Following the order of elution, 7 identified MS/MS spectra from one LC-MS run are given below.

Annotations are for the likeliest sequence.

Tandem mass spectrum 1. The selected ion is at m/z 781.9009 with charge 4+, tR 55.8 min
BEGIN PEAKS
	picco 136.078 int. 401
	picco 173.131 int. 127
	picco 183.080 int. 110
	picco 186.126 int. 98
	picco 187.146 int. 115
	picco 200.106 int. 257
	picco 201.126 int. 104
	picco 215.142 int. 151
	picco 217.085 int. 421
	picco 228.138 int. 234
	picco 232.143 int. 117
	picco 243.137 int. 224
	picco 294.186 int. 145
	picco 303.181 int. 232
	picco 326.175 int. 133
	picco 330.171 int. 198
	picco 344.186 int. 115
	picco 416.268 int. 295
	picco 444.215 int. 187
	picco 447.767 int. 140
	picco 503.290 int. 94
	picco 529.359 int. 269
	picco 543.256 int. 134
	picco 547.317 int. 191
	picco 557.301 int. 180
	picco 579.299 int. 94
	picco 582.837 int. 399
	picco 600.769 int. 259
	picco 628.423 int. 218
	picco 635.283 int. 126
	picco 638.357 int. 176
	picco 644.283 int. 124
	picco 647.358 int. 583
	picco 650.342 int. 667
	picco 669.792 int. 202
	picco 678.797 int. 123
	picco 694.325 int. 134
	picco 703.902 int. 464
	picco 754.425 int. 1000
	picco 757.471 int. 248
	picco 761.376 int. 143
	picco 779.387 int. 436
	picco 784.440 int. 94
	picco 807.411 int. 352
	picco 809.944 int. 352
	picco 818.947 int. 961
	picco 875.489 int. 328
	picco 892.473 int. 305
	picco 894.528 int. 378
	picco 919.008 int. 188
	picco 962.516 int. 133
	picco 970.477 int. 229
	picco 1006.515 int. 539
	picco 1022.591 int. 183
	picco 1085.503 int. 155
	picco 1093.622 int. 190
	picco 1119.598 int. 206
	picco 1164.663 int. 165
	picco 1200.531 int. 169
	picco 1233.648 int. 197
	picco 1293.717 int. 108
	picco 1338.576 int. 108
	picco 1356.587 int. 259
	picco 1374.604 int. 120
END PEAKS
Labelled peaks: {"136.078": "imm(Y)", "173.131": "int SL-CO", "183.080": "b2-NH3", "187.146": "int TL-CO", "200.106": "b2", "201.126": "int SL", "215.142": "int TL", "232.143": "y2", "243.137": "int EL", "303.181": "y3", "326.175": "int LET-H2O", "330.171": "int SLE", "344.186": "int LET", "416.268": "y4", "447.767": "y8²⁺", "503.290": "y14³⁺", "543.256": "b9²⁺", "547.317": "y10²⁺", "579.299": "b5", "582.837": "y11²⁺", "600.769": "b10²⁺", "628.423": "y6", "635.283": "b11-H2O²⁺", "638.357": "y12-H2O²⁺", "644.283": "b11²⁺", "647.358": "y12²⁺", "678.797": "b12-H2O²⁺", "694.325": "b6", "703.902": "y13²⁺", "754.425": "y14²⁺", "757.471": "y7", "807.411": "b7", "809.944": "y15-H2O²⁺", "818.947": "y15²⁺", "875.489": "y16²⁺", "894.528": "y8", "919.008": "y17²⁺", "962.516": "y18²⁺", "970.477": "b8", "1022.591": "y9", "1085.503": "b9", "1093.622": "y10", "1164.663": "y11", "1200.531": "b10", "1293.717": "y12", "1356.587": "b12-H2O", "1374.604": "b12"}
Sequence: AQELHDLYDDSSLETLEAAQHEVIIAGR isolated at M+1
Confidence: secure
Calculated monoisotopic mass: 3122.5156 Da
Protein's organism: Leuconostoc gasicomitatum
Observed mass: 3123.574 Da (M+1 peak)
Stretches of unproven order: A1-Q2, E3-H5, V23-I24, G27-R28

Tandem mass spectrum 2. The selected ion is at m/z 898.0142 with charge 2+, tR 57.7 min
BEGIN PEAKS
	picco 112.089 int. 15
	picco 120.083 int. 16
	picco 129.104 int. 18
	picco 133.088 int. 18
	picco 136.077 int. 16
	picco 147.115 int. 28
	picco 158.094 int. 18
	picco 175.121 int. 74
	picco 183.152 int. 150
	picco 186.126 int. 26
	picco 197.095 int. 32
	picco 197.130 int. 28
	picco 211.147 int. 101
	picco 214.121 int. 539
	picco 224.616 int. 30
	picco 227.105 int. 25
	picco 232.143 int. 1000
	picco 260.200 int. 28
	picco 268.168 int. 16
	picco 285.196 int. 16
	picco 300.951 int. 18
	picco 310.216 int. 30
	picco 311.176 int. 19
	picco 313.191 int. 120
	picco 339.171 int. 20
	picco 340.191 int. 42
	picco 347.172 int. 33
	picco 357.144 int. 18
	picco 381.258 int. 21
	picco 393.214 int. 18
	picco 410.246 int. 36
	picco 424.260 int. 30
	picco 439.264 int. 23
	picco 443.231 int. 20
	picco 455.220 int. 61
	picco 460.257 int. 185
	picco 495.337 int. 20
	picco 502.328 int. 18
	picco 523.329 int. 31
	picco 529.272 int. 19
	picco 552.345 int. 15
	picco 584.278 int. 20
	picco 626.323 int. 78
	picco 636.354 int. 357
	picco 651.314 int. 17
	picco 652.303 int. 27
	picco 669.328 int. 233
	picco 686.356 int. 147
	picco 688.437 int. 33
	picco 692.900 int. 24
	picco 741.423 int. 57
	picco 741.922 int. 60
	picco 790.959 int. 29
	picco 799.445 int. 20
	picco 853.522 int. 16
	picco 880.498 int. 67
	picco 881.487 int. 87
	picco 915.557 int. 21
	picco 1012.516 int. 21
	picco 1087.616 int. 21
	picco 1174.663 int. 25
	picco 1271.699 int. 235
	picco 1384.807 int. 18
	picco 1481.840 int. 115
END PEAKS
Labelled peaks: {"129.104": "y1-H2O", "147.115": "y1", "186.126": "a2", "197.095": "b2-NH3", "214.121": "b2", "260.200": "y2", "285.196": "a3", "310.216": "int VPL", "311.176": "int NVP", "313.191": "b3", "357.144": "int PSGD", "393.214": "b4-NH3", "410.246": "b4", "424.260": "int NVPL", "495.337": "a5", "502.328": "y4", "523.329": "b5", "584.278": "int PSGDNI", "636.354": "y12²⁺", "688.437": "y6", "692.900": "y13²⁺", "741.423": "y14²⁺", "741.922": "y14²⁺ iso1", "790.959": "y15²⁺", "915.557": "y8", "1087.616": "y10", "1271.699": "y12", "1481.840": "y14"}
Sequence: VNVPLPSGDNISVEILK isolated at M+1
Confidence: secure
Calculated monoisotopic mass: 1792.9935 Da
Observed mass: 1794.014 Da (M+1 peak)
Stretches of unproven order: V1-N2, P6-S7, G8-D9, N10-I11, S12-V13, E14-I15

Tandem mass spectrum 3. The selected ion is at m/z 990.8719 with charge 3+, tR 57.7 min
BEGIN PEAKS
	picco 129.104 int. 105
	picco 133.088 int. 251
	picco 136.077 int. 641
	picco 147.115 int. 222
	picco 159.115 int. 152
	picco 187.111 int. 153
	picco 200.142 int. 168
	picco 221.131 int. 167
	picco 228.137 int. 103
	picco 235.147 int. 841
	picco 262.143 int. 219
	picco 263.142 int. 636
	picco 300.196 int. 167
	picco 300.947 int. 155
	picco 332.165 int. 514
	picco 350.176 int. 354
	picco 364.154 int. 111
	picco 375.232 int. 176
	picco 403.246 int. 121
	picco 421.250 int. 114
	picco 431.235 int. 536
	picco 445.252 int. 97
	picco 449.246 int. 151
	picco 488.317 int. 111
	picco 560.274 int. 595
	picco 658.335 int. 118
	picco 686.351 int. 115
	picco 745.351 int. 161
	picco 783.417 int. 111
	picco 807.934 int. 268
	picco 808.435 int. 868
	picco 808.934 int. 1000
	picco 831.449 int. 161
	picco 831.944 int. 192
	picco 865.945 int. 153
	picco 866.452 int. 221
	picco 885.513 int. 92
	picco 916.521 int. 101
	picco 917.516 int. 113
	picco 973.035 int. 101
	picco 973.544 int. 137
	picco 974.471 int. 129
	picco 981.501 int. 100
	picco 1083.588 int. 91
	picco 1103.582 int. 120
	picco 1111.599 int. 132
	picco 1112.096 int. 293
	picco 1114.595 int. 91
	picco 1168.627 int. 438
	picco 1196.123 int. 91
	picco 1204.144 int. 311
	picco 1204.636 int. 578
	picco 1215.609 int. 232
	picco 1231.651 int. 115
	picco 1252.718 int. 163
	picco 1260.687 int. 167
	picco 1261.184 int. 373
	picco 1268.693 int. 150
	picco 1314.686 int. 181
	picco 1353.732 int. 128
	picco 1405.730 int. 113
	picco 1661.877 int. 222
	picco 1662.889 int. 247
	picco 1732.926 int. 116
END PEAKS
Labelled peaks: {"129.104": "y1-H2O", "136.077": "imm(Y)", "147.115": "y1", "159.115": "int VS-CO", "187.111": "int VS", "228.137": "int VGA", "235.147": "a2", "262.143": "y2", "263.142": "b2", "300.196": "int SVI", "332.165": "b3-H2O", "350.176": "b3", "421.250": "a4", "431.235": "b4-H2O", "449.246": "b4", "560.274": "y5", "745.351": "y7", "831.449": "y16²⁺", "831.944": "y16²⁺ iso1", "973.035": "y19²⁺", "973.544": "y19²⁺ iso1", "974.471": "y9", "1111.599": "y22²⁺", "1112.096": "y22²⁺ iso1", "1168.627": "y23²⁺", "1204.144": "y24²⁺", "1204.636": "y24²⁺ iso1", "1215.609": "y12", "1260.687": "y25²⁺", "1261.184": "y25²⁺ iso1", "1314.686": "y13", "1353.732": "y27²⁺", "1661.877": "y16", "1662.889": "y16 iso1", "1732.926": "y17"}
Sequence: YVSVIANGGYLVAPHIVGALTQGQPNSDK isolated at M+2
Confidence: probable
Lower-ranked matches: YVSVIAN[Deamidated]GGYLVAPHIVGALTQGQPNSDK isolated at M+1 (outside chance)
Calculated monoisotopic mass: 2967.5454 Da
Observed mass: 2969.594 Da (M+2 peak)
Stretches of unproven order: Y1-V2, G8-Y10, L11-V12, P14-I16, G18-L20, T21-Q22, G23-Q24, P25-S27

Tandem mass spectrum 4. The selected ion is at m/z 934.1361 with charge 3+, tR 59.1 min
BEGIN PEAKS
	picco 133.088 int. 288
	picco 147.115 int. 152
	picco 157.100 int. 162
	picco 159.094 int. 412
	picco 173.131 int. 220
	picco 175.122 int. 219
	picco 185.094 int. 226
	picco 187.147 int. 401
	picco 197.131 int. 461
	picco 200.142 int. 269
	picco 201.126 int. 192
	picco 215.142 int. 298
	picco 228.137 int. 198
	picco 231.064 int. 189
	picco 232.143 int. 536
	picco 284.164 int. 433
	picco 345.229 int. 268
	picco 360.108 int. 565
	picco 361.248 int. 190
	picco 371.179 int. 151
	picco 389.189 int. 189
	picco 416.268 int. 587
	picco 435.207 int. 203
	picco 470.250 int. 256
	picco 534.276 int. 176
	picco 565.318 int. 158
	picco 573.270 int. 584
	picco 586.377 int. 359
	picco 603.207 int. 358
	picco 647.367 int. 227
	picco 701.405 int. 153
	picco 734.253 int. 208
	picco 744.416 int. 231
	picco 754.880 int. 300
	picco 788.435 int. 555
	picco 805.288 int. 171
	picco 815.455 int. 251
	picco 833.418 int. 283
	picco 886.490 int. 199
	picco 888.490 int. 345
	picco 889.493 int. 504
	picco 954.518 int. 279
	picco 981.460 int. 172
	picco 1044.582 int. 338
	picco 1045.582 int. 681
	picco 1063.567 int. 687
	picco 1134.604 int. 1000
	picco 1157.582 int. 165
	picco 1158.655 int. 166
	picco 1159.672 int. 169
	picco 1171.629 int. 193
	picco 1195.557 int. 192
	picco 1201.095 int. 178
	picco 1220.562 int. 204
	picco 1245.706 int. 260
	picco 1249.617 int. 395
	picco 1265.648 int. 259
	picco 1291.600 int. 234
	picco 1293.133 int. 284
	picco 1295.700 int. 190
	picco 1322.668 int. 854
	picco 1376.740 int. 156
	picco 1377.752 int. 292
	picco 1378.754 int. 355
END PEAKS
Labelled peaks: {"175.122": "y1", "187.147": "a2", "197.131": "b2-H2O", "215.142": "b2", "284.164": "b3-H2O", "435.207": "y3", "534.276": "y4", "647.367": "y5", "833.418": "y22³⁺", "1157.582": "y20²⁺", "1201.095": "y21²⁺", "1220.562": "y10", "1249.617": "y22²⁺", "1291.600": "y11", "1293.133": "y23²⁺"}
Sequence: ITSPSASEIMHLQLADDDDILVMER isolated at M+1
Confidence: probable
Calculated monoisotopic mass: 2798.3466 Da
Protein's organism: Leuconostoc gasicomitatum
Observed mass: 2799.386 Da (M+1 peak)
Stretches of unproven order: I1-T2, A6-L14, D16-I20, M23-E24

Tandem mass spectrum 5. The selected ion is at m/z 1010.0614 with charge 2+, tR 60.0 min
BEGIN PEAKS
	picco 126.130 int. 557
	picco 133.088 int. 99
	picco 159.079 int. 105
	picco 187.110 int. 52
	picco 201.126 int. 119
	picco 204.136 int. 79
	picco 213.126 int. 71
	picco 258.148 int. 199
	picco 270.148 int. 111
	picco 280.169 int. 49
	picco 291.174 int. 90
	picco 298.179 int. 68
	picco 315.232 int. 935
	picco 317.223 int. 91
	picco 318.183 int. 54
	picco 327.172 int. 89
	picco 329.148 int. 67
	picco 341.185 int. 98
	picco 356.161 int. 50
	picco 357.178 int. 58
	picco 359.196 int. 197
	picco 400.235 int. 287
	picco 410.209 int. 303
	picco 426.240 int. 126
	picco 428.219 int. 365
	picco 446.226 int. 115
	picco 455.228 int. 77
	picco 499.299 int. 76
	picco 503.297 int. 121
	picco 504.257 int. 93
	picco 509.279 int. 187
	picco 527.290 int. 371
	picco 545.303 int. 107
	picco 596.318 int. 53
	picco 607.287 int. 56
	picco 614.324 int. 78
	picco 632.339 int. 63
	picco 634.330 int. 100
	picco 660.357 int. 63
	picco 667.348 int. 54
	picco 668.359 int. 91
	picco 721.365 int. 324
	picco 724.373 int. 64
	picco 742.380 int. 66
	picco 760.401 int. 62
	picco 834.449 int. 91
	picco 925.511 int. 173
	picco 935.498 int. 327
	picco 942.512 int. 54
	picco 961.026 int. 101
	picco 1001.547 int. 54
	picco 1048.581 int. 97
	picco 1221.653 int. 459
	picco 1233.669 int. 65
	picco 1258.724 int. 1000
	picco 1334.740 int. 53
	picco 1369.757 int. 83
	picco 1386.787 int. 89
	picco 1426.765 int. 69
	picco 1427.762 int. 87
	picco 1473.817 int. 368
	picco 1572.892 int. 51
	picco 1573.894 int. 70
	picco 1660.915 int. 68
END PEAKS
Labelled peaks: {"159.079": "b2", "187.110": "y2-NH3", "201.126": "int VT", "204.136": "y2", "258.148": "b3", "317.223": "y3", "341.185": "b4-H2O", "359.196": "b4", "426.240": "int SQPL", "428.219": "b5-H2O", "446.226": "b5", "503.297": "y5", "527.290": "b6-H2O", "545.303": "b6", "614.324": "b7-H2O", "632.339": "b7", "634.330": "y6", "721.365": "y7", "742.380": "b8-H2O", "760.401": "b8", "834.449": "y8", "935.498": "y9", "1048.581": "y10", "1258.724": "y12", "1369.757": "y13-NH3", "1386.787": "y13", "1473.817": "y14", "1572.892": "y15", "1573.894": "y15 iso1"}
Sequence: SAVTSVSQPLITISMGELGK isolated at M+1
Confidence: secure
Calculated monoisotopic mass: 2017.0765 Da
Observed mass: 2018.108 Da (M+1 peak)
Stretches of unproven order: S1-A2, P9-L10, G16-E17, G19-K20

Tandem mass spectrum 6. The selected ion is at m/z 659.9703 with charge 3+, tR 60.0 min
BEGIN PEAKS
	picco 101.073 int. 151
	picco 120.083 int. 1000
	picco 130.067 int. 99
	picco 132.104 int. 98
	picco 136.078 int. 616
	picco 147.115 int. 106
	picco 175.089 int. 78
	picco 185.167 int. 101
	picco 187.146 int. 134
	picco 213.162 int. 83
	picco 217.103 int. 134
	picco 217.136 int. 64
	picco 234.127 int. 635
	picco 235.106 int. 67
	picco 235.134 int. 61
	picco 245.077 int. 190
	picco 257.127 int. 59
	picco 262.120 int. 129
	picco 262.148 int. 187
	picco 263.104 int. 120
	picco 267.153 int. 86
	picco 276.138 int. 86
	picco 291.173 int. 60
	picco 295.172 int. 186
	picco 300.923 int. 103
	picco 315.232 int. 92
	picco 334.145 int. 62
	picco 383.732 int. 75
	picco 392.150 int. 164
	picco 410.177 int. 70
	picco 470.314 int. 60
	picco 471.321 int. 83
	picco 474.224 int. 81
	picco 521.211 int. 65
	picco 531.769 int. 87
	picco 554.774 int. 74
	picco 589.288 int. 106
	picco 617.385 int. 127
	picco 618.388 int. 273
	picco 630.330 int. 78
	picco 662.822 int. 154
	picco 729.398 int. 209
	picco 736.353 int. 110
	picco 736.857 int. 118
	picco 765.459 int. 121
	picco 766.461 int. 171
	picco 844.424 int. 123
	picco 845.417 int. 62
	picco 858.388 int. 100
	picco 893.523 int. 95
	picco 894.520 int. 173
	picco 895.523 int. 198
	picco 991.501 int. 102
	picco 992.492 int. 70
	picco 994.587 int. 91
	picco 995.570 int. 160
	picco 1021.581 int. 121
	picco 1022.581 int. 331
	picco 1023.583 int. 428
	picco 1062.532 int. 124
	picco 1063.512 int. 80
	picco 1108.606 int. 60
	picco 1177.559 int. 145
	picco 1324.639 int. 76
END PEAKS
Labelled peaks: {"120.083": "imm(F)", "147.115": "y1", "234.127": "a2", "262.120": "b2", "334.145": "int FDA", "392.150": "int FDE", "410.177": "int FFD", "474.224": "y4", "531.769": "y9²⁺", "589.288": "y10²⁺", "630.330": "y5", "662.822": "y11²⁺", "729.398": "y6", "736.353": "y12²⁺", "736.857": "y12²⁺ iso1", "844.424": "y7", "858.388": "y14²⁺", "991.501": "y8", "1062.532": "y9", "1177.559": "y10", "1324.639": "y11"}
Sequence: NFDEFFDAFDVRPDDK isolated at M+1
Confidence: secure
Calculated monoisotopic mass: 1975.8588 Da
Observed mass: 1976.889 Da (M+1 peak)
Stretches of unproven order: N1-F2, D3-E4, P13-D15

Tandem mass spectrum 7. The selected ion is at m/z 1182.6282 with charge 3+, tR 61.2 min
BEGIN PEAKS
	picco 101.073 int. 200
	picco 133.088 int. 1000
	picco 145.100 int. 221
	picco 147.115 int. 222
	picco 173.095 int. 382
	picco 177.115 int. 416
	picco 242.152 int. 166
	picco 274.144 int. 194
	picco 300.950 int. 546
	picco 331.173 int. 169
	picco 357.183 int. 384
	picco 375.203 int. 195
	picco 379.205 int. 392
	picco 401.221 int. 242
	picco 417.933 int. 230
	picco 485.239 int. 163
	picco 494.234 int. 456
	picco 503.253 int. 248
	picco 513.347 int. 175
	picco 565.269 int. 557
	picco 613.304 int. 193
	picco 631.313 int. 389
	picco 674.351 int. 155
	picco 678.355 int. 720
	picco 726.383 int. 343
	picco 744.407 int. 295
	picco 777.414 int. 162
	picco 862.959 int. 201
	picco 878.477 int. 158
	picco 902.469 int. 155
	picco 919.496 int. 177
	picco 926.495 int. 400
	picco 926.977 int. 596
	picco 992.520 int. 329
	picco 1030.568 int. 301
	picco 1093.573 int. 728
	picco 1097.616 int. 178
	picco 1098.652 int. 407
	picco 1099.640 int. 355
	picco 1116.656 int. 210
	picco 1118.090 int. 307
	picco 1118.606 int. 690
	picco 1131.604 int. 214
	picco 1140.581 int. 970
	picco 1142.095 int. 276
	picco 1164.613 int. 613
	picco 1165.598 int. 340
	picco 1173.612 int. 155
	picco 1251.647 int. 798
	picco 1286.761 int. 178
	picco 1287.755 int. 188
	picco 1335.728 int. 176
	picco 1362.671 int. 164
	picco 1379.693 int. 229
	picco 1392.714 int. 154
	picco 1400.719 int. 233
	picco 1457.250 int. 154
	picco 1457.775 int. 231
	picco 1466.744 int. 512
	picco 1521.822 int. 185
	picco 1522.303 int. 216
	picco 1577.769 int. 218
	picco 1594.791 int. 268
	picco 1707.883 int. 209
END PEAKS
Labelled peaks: {"101.073": "imm(Q)", "145.100": "a2", "147.115": "y1", "173.095": "b2", "242.152": "int QI", "274.144": "b3", "331.173": "y6-NH3²⁺", "357.183": "b4-H2O", "379.205": "y3", "485.239": "b5-H2O", "494.234": "y4", "503.253": "b5", "565.269": "y5", "613.304": "b6-H2O", "631.313": "b6", "678.355": "y6", "726.383": "b7-H2O", "744.407": "b7", "777.414": "y7", "878.477": "y8", "902.469": "y17-NH3²⁺", "992.520": "y9", "1030.568": "b19-H2O²⁺", "1093.573": "y10", "1140.581": "b11-H2O", "1164.613": "y11", "1251.647": "y12", "1362.671": "y13-NH3", "1379.693": "y13", "1400.719": "y26²⁺", "1466.744": "y14", "1577.769": "y15-NH3", "1594.791": "y15", "1707.883": "y16"}
Sequence: TATTQQINATQAHLLMLLQSQSATNTVLADTMK isolated at M+2
Confidence: probable
Calculated monoisotopic mass: 3542.8073 Da
Observed mass: 3544.863 Da (M+2 peak)
Stretches of unproven order: T1-A2, T4-Q5, N8-L17, T31-M32

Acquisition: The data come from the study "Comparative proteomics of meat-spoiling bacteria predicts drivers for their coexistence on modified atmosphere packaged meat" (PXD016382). The sample: material: bacterial cells; medium: meat simulation medium; time: exponential growth phase. Cleaved with trypsin. Tandem mass spectra were obtained on Q Exactive HF-X by means of HCD fragmentation.